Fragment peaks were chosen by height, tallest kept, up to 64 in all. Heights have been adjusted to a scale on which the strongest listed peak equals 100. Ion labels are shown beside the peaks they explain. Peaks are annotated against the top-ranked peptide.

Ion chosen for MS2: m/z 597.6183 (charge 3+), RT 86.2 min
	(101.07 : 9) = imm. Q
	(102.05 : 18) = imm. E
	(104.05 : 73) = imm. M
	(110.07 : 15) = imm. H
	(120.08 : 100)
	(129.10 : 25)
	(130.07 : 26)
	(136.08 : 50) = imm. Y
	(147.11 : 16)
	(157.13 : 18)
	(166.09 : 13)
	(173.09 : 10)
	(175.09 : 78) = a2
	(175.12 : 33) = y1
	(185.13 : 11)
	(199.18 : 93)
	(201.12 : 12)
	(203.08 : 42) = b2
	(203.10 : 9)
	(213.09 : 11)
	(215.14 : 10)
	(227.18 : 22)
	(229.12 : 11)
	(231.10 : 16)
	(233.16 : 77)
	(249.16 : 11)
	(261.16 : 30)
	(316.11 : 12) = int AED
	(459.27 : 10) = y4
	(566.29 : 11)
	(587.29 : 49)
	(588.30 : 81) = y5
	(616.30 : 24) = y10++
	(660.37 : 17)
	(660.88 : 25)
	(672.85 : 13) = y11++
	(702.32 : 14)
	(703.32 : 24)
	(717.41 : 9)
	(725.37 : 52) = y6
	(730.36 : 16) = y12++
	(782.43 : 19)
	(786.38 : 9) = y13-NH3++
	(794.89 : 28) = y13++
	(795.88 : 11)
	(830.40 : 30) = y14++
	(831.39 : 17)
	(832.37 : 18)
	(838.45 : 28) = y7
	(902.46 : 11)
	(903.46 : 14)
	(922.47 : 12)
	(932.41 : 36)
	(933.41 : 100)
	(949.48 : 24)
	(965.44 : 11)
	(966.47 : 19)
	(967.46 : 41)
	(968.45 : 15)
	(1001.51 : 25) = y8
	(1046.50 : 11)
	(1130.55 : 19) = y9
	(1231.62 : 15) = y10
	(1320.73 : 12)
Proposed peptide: MAEDLTEYLHEQGVR
ID confidence: 99%
Mods: none | Elemental formula: C76H119N21O27S | Cleavages seen: 12 of 14 | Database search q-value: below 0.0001 | Residues whose order the peaks leave open: Q12-V14

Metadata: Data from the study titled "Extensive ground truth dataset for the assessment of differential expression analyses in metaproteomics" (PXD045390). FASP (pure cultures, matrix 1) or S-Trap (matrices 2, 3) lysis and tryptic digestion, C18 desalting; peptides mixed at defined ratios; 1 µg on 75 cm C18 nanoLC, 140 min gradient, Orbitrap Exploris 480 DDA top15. Cleavage enzyme: trypsin. Setup: Orbitrap Exploris 480, HCD.